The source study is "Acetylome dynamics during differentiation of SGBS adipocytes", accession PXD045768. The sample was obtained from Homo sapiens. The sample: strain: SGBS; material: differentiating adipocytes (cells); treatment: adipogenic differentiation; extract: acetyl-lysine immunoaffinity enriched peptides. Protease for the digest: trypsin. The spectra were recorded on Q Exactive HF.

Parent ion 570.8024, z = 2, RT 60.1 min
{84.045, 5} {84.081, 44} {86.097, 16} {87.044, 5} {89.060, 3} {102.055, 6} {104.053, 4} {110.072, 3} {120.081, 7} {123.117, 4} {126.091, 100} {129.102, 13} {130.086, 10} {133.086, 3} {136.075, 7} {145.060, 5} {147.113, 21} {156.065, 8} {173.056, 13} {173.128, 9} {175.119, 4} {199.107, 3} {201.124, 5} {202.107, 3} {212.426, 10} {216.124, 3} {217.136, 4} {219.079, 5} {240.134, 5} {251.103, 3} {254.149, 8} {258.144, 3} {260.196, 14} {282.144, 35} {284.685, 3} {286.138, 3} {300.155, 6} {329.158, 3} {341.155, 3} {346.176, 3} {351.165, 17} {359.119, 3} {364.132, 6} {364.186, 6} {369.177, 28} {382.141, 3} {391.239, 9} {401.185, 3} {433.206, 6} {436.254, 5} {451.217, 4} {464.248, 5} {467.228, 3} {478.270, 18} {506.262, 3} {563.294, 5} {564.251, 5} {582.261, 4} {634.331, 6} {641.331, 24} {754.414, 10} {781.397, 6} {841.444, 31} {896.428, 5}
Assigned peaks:
147.113 y1 +K
260.196 y2 +I
391.239 y3 +M
478.270 y4 +S
641.331 y5 +Y
754.414 y6 +L
841.444 y7 +S
300.155 b2 +EK[+42.0106]
129.102 y1-H2O
130.086 y1-NH3
282.144 b2-H2O
369.177 b3-H2O
102.055 a1
346.176 int SLY-H2O
364.132 int YSM-H2O
364.186 int SLY
382.141 int YSM
451.217 int SLYS
84.045 immonium E-H2O
84.081 immonium K-NH3
86.097 immonium L/I
104.053 immonium M
126.091 immonium K(ac)-NH3
136.075 immonium Y
Candidates, best first:
#1 EK[+42.0106]SLYSMIK - 99%
Modifications: acetylation on K2
Elemental formula: C51H85N11O16S
Error: +0.5 ppm
Share of listed intensity explained: 67%
Bonds covered: 7 of 8
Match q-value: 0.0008
Species: Homo sapiens